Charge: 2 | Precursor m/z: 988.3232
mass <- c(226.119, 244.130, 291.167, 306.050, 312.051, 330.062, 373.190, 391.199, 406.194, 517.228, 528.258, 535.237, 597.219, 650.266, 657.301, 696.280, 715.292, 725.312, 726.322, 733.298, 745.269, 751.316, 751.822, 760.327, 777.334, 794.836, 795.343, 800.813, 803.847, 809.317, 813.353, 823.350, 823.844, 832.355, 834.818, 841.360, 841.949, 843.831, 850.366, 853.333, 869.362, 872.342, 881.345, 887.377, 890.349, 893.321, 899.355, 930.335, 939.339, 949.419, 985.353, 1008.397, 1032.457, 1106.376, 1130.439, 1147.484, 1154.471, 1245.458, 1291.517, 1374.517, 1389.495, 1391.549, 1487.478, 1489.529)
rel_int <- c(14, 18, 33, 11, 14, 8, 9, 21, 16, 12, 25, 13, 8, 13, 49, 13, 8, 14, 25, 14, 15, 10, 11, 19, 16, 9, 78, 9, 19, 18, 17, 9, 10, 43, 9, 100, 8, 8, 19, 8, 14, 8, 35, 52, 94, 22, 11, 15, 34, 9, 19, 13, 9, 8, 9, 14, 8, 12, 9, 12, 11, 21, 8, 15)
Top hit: KFDHES[Phospho]S[Phospho]PGT[Phospho]DEDKSG
Chance of being right: 0.99
Theoretical neutral mass: 1974.6323 Da
Mass error: -0.2 ppm
Bonds covered: 8 of 15
Measured neutral mass: 1974.632 Da
Assigned peaks:
- y3, 291.17
- b3-H2O, 373.19
- b3, 391.20
- y4, 406.19
- y5-H2O, 517.23
- b4, 528.26
- y5, 535.24
- y6, 650.27
- b5, 657.30
- b6-H3PO4, 726.32
- y7-H3PO4, 733.30
- y9-H3PO4, 887.38
- b7-H3PO4, 893.32
- precursor-H3PO4^2+, 939.34
- y9, 985.35
- y13-H3PO4, 1487.48

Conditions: Species in the dataset: Saccharomyces cerevisiae and Homo sapiens. Experimental condition: extract: phosphopeptides (Fe(III)-IMAC enrichment). The instrument in this experiment was Orbitrap Fusion Lumos.